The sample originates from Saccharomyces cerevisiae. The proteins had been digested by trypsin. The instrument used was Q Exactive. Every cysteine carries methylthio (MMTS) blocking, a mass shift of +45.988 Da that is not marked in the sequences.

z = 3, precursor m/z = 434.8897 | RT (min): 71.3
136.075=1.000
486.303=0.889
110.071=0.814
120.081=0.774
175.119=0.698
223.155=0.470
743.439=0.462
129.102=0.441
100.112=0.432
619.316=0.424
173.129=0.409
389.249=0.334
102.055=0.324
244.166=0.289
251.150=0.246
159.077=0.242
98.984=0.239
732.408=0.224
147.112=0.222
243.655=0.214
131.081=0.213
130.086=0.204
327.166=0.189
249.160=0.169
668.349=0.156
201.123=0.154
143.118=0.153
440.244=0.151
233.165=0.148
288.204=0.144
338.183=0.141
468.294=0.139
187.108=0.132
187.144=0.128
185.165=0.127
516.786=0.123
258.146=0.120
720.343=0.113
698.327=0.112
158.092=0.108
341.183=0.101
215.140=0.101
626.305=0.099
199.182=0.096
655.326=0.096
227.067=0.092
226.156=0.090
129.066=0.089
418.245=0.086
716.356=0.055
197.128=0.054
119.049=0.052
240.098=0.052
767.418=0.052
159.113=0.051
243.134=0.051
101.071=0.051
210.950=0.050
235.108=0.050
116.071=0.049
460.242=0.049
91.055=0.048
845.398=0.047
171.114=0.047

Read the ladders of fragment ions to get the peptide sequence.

Precursor record: m/z 434.8897 | charge 3+ | neutral mass 1301.647 Da.

The y series is read from the C-terminus and starts from water plus a proton (19.018):
y1 175.119: +156.101 = R
y2 288.204: +113.085 = L/I
y3 389.249: +101.045 = T
y4 486.303: +97.054 = P
y6 716.356: +230.053 = possibly D + D
y7 845.398: +129.042 = E
End of the y ladder to MH+: 457.26 = a gap, left open

Beginning at a proton (1.007), read the b ions from the N-terminus:
b2 159.077: +158.070 = possibly A + S, or G + T (order not shown)
b3 258.146: +99.069 = V

Joining the ladders at b 258.146 and y 845.398: 200.12 = possibly L/I + S, or T + V (order not shown)

These singly charged ions give only part of the sequence: <gap 158.070>V<gap 200.12>E<gap 230.053>PTLR. L = Leu or Ile.

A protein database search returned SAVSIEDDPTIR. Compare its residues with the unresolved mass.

158.070: SA, 158.069 by calculation
200.12: SI, 200.116 by calculation
230.053: DD, 230.054 by calculation
The whole peptide comes to 1301.646 Da, against 1301.647 measured.

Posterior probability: 99%
Peak annotations: E immonium (102.055); a2 (131.081); y1-NH3 (158.092); b2 (159.077); y1 (175.119); y4++ (243.655); b3 (258.146); y2 (288.204); b4-H2O (327.166); y3 (389.249); y4-H2O (468.294); y4 (486.303); y6 (716.356); y7 (845.398)